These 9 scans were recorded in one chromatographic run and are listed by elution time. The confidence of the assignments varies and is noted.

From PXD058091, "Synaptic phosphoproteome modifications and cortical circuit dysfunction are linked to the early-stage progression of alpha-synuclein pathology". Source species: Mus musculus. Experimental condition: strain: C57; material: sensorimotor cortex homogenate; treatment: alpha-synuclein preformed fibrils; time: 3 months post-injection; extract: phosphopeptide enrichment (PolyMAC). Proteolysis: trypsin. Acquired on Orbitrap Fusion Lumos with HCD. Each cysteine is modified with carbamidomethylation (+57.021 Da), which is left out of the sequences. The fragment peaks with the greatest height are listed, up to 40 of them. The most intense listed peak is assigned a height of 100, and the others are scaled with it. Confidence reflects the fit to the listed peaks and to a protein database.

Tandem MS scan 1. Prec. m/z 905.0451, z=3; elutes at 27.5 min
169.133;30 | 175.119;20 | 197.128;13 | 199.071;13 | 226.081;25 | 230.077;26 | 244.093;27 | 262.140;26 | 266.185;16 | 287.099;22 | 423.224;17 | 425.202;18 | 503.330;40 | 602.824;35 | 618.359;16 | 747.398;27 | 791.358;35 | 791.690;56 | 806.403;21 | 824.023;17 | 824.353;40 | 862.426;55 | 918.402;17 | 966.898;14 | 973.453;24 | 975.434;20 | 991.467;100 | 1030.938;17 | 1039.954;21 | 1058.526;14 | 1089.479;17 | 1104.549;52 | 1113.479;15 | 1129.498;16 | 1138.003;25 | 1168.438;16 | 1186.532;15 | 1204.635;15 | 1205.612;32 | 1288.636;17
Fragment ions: 262.140 -> y2 | 425.202 -> y3 | 806.403 -> y7 | 1204.635 -> y10 | 602.824 -> y10^2 | 966.898 -> y16^2 | 244.093 -> b2 | 1058.526 -> y9-H2O | 975.434 -> y17-H3PO4^2 | 1039.954 -> y18-H3PO4^2 | 1089.479 -> y19-H3PO4^2 | 1138.003 -> y20-H3PO4^2 | 1186.532 -> y21-H3PO4^2 | 226.081 -> b2-H2O | 423.224 -> int. PPVE
Peptide call: ENPPVEDS(+79.97)SDEDDKRNPGNLYDK
How sure: possible
Other possibilities: ENPPVEDSS(+79.97)DEDDKRNPGNLYDK, possible
Same sequence; the site is what is uncertain.

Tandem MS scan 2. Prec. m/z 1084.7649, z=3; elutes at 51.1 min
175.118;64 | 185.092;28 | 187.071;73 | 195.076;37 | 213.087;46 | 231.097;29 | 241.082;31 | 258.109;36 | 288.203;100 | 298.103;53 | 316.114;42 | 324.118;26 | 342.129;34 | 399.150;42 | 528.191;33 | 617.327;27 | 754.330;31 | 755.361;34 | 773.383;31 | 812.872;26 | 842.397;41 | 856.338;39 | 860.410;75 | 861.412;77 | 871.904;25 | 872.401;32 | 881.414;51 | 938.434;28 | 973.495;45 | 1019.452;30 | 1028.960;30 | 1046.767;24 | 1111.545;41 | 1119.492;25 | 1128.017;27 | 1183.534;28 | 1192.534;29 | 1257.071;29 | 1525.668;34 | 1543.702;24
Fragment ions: 175.118 -> y1 | 288.203 -> y2 | 617.327 -> y5 | 231.097 -> b2 | 773.383 -> y7-H3PO4 | 860.410 -> y8-H3PO4 | 973.495 -> y9-H3PO4 | 213.087 -> b2-H2O | 342.129 -> b3-H2O | 399.150 -> b4-H2O | 528.191 -> b5-H2O | 856.338 -> b8-H2O | 298.103 -> int. EGE-H2O | 316.114 -> int. EGE | 861.412 -> y8-H3PO4 M+1
Peptide call: ETEGEEQAQYMHVGS(+79.97)CQHLSS(+79.97)SAEELR
How sure: unlikely
Other possibilities: ETEGEEQAQY(+79.97)MHVGSCQHLSS(+79.97)SAEELR, unlikely; ETEGEEQAQYMHVGS(+79.97)CQHLSSS(+79.97)AEELR, unlikely; ETEGEEQAQY(+79.97)MHVGSCQHLSSS(+79.97)AEELR, unlikely
Same sequence; the site is what is uncertain.

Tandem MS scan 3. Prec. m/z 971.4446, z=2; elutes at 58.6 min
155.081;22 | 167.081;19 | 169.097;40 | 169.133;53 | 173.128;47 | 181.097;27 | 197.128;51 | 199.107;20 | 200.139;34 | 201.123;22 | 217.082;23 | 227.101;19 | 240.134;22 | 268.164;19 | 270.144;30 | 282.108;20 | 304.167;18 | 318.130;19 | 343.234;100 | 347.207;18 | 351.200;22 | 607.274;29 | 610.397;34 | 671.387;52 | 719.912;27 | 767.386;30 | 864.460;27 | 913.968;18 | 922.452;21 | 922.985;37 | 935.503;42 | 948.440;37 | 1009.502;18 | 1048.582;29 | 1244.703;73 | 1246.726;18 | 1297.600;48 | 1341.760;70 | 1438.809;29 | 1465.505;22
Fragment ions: 343.234 -> y3 | 610.397 -> y6 | 200.139 -> b2 | 347.207 -> b3 | 1297.600 -> y13-H3PO4 | 922.452 -> p-H3PO4^2
Peptide call: AKFSIGSDEDDS(+79.97)PGLPVK
How sure: possible
Other possibilities: AKFSIGS(+79.97)DEDDSPGLPVK, unlikely; AKFS(+79.97)IGSDEDDSPGLPVK, unlikely
Same sequence; the site is what is uncertain.

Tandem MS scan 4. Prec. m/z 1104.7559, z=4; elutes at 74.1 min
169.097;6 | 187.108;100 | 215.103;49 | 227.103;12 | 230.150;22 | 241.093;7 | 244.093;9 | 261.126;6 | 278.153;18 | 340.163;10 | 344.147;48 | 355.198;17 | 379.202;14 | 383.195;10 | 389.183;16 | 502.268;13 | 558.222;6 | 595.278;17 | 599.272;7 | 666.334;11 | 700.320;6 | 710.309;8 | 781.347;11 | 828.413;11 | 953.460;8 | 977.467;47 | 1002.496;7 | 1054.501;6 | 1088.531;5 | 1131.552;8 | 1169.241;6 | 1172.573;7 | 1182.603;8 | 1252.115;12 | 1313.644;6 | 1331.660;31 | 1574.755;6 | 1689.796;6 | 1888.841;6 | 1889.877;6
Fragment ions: 278.153 -> y2 | 379.202 -> y3 | 595.278 -> y5 | 710.309 -> y6 | 781.347 -> y7 | 977.467 -> y9 | 1331.660 -> y12 | 666.334 -> y12^2 | 1574.755 -> y14 | 1689.796 -> y15 | 1888.841 -> y17 | 1252.115 -> y22^2 | 215.103 -> b2 | 344.147 -> b3 | 261.126 -> y2-NH3 | 1088.531 -> y10-NH3 | 1313.644 -> y12-H2O | 187.108 -> a2 | 227.103 -> int. EP | 230.150 -> int. TK | 244.093 -> int. EN | 355.198 -> int. PEK | 383.195 -> int. PVAD | 389.183 -> int. PYQ | 502.268 -> int. PYQL | 599.272 -> int. PVADSE
Peptide call: DVEMGNS(+79.97)VIEENEMKKPYQLIAQDNEPEKPVADSETKM
How sure: probable
Other possibilities: none

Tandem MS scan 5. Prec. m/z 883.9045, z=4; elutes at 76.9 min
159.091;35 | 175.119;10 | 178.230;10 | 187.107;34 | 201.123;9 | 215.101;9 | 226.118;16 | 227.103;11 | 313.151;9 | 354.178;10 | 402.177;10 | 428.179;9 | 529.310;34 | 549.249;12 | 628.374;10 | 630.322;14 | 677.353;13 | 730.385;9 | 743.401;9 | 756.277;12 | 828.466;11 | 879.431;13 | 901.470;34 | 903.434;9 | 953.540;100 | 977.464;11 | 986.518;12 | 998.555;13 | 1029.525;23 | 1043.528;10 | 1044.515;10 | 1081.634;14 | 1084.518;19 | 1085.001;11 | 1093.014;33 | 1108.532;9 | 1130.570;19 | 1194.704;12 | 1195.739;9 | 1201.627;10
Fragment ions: 529.310 -> y4 | 628.374 -> y5 | 901.470 -> y8 | 1029.525 -> y10 | 1130.570 -> y11 | 1201.627 -> y12 | 402.177 -> b4 | 549.249 -> b5 | 879.431 -> y18-H3PO4^2 | 1044.515 -> y21-H3PO4^2 | 1093.014 -> y22-H3PO4^2 | 313.151 -> int. QPS | 354.178 -> int. PQQ | 428.179 -> int. PSQD | 159.091 -> immonium W
Peptide call: SGAWFFGSGPQQPSQDGTLS(+79.97)DTATGAGSEVPREK
How sure: possible
Other possibilities: SGAWFFGSGPQQPSQDGT(+79.97)LSDTATGAGSEVPREK, unlikely; SGAWFFGSGPQQPSQDGTLSDT(+79.97)ATGAGSEVPREK, unlikely
Same sequence; the site is what is uncertain.

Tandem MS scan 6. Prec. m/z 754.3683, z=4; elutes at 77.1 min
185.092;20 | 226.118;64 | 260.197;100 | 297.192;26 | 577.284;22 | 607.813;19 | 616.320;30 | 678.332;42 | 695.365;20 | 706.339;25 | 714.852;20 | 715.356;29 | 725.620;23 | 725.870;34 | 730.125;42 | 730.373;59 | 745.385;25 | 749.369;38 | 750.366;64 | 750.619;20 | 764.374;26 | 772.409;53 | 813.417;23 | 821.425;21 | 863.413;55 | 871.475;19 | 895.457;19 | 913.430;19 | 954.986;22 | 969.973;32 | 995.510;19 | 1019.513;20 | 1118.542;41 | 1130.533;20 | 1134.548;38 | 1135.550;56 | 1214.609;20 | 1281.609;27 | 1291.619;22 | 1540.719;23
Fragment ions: 260.197 -> y2 | 577.284 -> y5 | 678.332 -> y6 | 749.369 -> y7 | 863.413 -> y8 | 695.365 -> y13^2 | 1291.619 -> b12-H3PO4 | 714.852 -> b13-H3PO4^2 | 715.356 -> b13-H3PO4^2 M+1
Peptide call: QRSLSTSGES(+79.97)LYHVLGLDKNATSDDIK
How sure: unlikely
Other possibilities: QRSLS(+79.97)TSGESLYHVLGLDKNATSDDIK, unlikely; QRSLSTS(+79.97)GESLYHVLGLDKNATSDDIK, unlikely; QRS(+79.97)LSTSGESLYHVLGLDKNATSDDIK, unlikely
Same sequence; the site is what is uncertain.
Probable co-eluting peptide: GPAVGIDLGTTYSCVGVFQHGK [z=3] - 226.118 -> b3 | 616.320 -> y5 | 772.409 -> y7 | 871.475 -> y8 | 1118.542 -> y10 | 1281.609 -> y11 | 1540.719 -> y14

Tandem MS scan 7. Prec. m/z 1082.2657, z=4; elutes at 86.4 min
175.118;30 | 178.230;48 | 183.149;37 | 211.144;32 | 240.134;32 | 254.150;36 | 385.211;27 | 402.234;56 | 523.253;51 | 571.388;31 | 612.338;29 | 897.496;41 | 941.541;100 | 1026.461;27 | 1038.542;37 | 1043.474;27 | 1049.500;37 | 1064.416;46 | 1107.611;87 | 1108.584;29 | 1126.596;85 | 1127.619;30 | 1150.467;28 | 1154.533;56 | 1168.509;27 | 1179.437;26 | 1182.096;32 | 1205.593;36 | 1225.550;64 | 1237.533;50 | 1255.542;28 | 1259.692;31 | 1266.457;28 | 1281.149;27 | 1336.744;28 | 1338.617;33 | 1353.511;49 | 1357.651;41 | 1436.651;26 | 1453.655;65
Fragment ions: 402.234 -> y4 | 1064.416 -> y9 | 1179.437 -> y10 | 1266.457 -> y11 | 1353.511 -> y12 | 897.496 -> b8 | 1126.596 -> b10 | 612.338 -> b11^2 | 1336.744 -> b12 | 1281.149 -> b24^2 | 385.211 -> y4-NH3 | 1168.509 -> y11-H3PO4 | 1255.542 -> y12-H3PO4 | 1108.584 -> b10-H2O
Peptide call: LLEKNEGITQPLPDSPKPMGTDQAIDALSSDFTCSS(+79.97)PTGK
How sure: possible
Other possibilities: LLEKNEGITQPLPDSPKPMGTDQAIDALSSDFTCS(+79.97)SPTGK, unlikely; LLEKNEGITQPLPDSPKPMGTDQAIDALSSDFT(+79.97)CSSPTGK, unlikely
Same sequence; the site is what is uncertain.

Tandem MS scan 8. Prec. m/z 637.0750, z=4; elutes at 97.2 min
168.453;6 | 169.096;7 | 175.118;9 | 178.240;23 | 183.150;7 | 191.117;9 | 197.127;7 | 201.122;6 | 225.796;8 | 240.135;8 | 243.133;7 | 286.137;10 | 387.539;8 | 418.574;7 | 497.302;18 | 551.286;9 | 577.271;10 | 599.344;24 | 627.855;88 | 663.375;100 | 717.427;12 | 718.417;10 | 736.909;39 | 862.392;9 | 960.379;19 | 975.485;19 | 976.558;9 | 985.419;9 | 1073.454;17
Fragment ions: 175.118 -> y1 | 497.302 -> y9^2 | 599.344 -> y11^2 | 627.855 -> y12^2 | 663.375 -> y13^2 | 736.909 -> y14^2 | 960.379 -> b10 | 1073.454 -> b11 | 976.558 -> y9-NH3 | 577.271 -> b7-H3PO4 | 975.485 -> b11-H3PO4 | 169.096 -> int. PA | 197.127 -> int. PV | 286.137 -> int. LGD
Peptide call: GGNT(+79.97)PPALGDLFAGGFPVLRPAGQR
How sure: probable
Other possibilities: none

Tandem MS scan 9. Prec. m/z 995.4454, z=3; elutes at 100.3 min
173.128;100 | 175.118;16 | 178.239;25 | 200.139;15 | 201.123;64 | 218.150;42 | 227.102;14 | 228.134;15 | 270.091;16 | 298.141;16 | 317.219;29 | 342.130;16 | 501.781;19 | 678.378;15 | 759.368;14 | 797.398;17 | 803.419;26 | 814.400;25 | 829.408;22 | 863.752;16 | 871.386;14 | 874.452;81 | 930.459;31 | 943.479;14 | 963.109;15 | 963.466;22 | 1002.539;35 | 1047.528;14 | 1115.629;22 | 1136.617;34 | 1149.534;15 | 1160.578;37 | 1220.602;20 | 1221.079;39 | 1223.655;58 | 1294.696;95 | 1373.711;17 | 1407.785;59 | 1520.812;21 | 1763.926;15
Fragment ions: 218.150 -> y2 | 317.219 -> y3 | 803.419 -> y7 | 874.452 -> y8 | 1002.539 -> y9 | 501.781 -> y9^2 | 1115.629 -> y10 | 1373.711 -> y12 | 1520.812 -> y13 | 1763.926 -> y15 | 201.123 -> b2 | 200.139 -> y2-H2O | 173.128 -> a2 | 342.130 -> int. PED
Peptide call: SLMS(+79.97)S(+79.97)PEDLTKDFEELKAEEIDVAK
How sure: likely
Other possibilities: SLMSS(+79.97)PEDLT(+79.97)KDFEELKAEEIDVAK, unlikely; S(+79.97)LMSS(+79.97)PEDLTKDFEELKAEEIDVAK, unlikely
Same sequence; the site is what is uncertain.